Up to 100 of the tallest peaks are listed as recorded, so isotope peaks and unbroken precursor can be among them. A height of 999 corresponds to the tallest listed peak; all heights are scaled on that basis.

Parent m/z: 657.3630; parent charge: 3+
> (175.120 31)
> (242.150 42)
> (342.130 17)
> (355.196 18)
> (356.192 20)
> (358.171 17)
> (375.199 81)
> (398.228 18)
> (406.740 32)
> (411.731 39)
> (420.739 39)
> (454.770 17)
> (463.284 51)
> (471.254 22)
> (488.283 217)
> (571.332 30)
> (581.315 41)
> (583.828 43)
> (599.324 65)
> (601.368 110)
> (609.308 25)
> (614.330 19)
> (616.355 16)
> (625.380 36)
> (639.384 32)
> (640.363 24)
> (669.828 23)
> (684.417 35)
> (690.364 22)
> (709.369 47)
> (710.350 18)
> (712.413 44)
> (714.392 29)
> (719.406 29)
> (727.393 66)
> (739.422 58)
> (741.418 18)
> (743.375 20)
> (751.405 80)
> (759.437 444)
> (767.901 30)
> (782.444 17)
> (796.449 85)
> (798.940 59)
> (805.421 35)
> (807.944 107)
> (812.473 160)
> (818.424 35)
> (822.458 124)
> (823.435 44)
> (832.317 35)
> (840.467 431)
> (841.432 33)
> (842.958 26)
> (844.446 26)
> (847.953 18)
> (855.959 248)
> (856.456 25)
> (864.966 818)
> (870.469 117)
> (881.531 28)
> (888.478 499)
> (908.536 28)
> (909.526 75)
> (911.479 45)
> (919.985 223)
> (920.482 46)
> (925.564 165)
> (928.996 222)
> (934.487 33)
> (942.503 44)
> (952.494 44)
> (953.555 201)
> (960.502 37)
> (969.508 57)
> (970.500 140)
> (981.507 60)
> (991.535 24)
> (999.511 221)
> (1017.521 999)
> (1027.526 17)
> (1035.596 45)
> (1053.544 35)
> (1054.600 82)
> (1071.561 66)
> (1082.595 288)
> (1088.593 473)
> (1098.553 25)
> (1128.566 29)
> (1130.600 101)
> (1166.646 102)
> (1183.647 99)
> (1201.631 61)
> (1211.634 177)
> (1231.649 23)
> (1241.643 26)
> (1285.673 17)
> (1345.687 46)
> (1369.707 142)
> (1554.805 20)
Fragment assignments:
m/z 175.120: y1
m/z 375.199: y3
m/z 488.283: y4
m/z 601.368: y5
m/z 759.437: y7
m/z 888.478: y8
m/z 1017.521: y9
m/z 1130.600: y10
m/z 1231.649: y11
m/z 1345.687: y12
m/z 751.405: y13²⁺
m/z 807.944: y14²⁺
m/z 864.966: y15²⁺
m/z 928.996: y16²⁺
m/z 242.150: b2
m/z 356.192: b3
m/z 625.380: b5
m/z 739.422: b6
m/z 840.467: b7
m/z 420.739: b7²⁺
m/z 953.555: b8
m/z 1082.595: b9
m/z 1211.634: b10
m/z 1369.707: b12
m/z 358.171: y3-NH3
m/z 471.254: y4-NH3
m/z 870.469: y8-H2O
m/z 999.511: y9-H2O
m/z 798.940: y14-H2O²⁺
m/z 855.959: y15-H2O²⁺
m/z 919.985: y16-H2O²⁺
m/z 822.458: b7-H2O
m/z 823.435: b7-NH3
m/z 411.731: b7-H2O²⁺
m/z 812.473: a7
m/z 925.564: a8
m/z 1054.600: a9
m/z 1183.647: a10
m/z 856.456: y15-H2O²⁺ M+1
m/z 920.482: y16-H2O²⁺ M+1
Proposed sequence: LQNIRNTIEETGILAER
Match probability: 0.99
Modified residues: none
Elemental formula: C83H144N26O29
From protein: Laminin subunit gamma-1 (Lamc1, P02468)
Position in protein: 1115-1131
Observed mass: 1969.067 Da

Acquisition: Species sampled: Mus musculus. Dentaries cleaned, crushed, HCl-demineralised; pellet resuspended in ammonium bicarbonate/DTT/urea, trypsin digested; nano-LC C18 120 min gradient on Q Exactive, DDA top-10, label-free spectral counting. Sample details: strain: CBB6F1; material: mandible (dentary); genotype: wild type; treatment: post-mortem at 21 °C; time: 24 h post-mortem. The digesting enzyme was trypsin. For these measurements the instrument was Q Exactive.